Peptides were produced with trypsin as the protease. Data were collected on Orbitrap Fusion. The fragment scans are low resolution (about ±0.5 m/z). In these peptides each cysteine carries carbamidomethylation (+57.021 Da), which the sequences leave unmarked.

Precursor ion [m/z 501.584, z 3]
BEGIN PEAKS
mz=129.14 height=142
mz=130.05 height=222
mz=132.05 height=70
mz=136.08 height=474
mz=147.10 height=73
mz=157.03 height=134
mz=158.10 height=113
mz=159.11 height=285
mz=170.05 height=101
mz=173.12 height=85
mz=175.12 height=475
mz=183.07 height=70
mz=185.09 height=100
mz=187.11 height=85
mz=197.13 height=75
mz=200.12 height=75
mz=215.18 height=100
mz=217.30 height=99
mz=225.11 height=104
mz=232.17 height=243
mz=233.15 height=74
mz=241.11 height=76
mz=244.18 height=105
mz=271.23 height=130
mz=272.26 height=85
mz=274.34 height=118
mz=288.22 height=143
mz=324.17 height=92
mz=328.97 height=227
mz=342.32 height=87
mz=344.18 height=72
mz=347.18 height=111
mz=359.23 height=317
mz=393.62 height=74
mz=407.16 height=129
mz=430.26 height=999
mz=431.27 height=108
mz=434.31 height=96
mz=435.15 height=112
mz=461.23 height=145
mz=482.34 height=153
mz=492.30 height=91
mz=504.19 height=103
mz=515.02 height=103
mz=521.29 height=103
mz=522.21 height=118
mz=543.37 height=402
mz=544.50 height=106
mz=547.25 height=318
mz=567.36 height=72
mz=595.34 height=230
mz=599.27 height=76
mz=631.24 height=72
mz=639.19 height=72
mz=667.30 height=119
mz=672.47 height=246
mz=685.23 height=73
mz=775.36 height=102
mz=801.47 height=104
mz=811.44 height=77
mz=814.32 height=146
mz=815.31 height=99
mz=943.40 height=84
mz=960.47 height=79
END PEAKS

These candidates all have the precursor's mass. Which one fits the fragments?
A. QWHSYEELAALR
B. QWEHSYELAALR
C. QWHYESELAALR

Selected: A, QWHSYEELAALR.

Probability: 99%
Fragment annotation:
136.08 immonium Y
159.11 immonium W
175.12 y1
271.23 y2-NH3
288.22 y2
359.23 y3
407.16 b6-H2O²⁺
430.26 y4
431.27 y4 isotope
435.15 b3-NH3
521.29 b4-H2O
522.21 b4-NH3
543.37 y5
544.50 y5 isotope
599.27 b10-H2O²⁺
672.47 y6
685.23 b5-NH3
801.47 y7
960.47 b7